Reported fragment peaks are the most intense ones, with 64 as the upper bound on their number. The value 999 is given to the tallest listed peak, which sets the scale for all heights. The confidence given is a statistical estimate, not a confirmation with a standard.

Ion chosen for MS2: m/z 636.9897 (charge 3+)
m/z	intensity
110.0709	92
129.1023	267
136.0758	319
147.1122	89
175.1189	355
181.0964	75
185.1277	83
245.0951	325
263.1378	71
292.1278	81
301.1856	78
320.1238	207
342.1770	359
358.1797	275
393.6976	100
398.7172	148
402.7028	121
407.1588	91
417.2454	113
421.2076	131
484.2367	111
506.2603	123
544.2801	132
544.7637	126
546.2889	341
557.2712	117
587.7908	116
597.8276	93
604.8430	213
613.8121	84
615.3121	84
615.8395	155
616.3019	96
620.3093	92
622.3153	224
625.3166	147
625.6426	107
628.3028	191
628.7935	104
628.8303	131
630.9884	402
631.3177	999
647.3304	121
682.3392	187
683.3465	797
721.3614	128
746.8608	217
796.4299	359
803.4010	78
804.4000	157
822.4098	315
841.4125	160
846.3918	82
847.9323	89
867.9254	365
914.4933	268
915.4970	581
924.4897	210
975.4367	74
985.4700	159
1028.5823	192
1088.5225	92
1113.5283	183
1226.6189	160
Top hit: NRTTFTTYQLHELER 99%
Modified residues: none
Calculated monoisotopic mass: 1907.9490 Da
Precursor mass error: -0.9 ppm
Cleavages seen: 10 of 14
Neutral mass: 1907.947 Da
Fragment ions: 110.07 -> imm. H, 136.08 -> imm. Y, 175.12 -> y1, 292.13 -> internal YQ, 342.18 -> y5²⁺, 398.72 -> y6²⁺, 402.70 -> b7-H2O²⁺, 417.25 -> y3, 484.24 -> b8-H2O²⁺, 506.26 -> internal TYQL, 544.28 -> y8²⁺, 546.29 -> y4, 557.27 -> b9²⁺, 613.81 -> b10²⁺, 620.31 -> b5, 630.99 -> p-H2O³⁺, 631.32 -> p-NH3³⁺, 682.34 -> b11²⁺, 683.35 -> y5, 721.36 -> b6, 746.86 -> b12²⁺, 796.43 -> y6, 803.40 -> b13²⁺, 804.40 -> b7-H2O, 822.41 -> b7, 867.93 -> b14²⁺, 924.49 -> y7, 985.47 -> b8, 1113.53 -> b9, 1226.62 -> b10

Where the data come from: The sample: run type: standard. For these spectra the fragmentation method was HCD. Origin: chemical peptide synthesis.